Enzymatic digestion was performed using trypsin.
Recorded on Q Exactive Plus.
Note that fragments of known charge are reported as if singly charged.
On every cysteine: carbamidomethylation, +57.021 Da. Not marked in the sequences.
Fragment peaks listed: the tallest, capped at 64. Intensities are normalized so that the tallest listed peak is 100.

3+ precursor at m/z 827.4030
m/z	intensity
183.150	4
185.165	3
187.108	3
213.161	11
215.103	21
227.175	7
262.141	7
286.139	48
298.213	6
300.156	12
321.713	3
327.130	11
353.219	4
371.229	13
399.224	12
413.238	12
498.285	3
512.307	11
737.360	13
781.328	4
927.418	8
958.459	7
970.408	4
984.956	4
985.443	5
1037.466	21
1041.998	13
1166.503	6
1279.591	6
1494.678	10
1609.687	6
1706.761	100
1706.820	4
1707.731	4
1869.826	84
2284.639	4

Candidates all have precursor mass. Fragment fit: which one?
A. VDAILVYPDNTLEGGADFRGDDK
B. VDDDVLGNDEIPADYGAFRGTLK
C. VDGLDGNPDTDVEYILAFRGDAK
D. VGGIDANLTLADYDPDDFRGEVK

A

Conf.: confident
Explained peaks:
1706.761,y_16
1869.826,y_17
286.139,b_3
215.103,b_2
1037.466,y_10
737.360,y_6
371.229,a_4
399.224,b_4
300.156,internal DAI
413.238,internal DAIL
512.307,b_5
213.161,internal LV
327.130,internal PDN
1494.678,y_14
262.141,y_2
227.175,internal IL
1166.503,y_11
1279.591,y_12
298.213,internal AIL
984.956,y_18++
185.165,internal LV-CO
187.108,a_2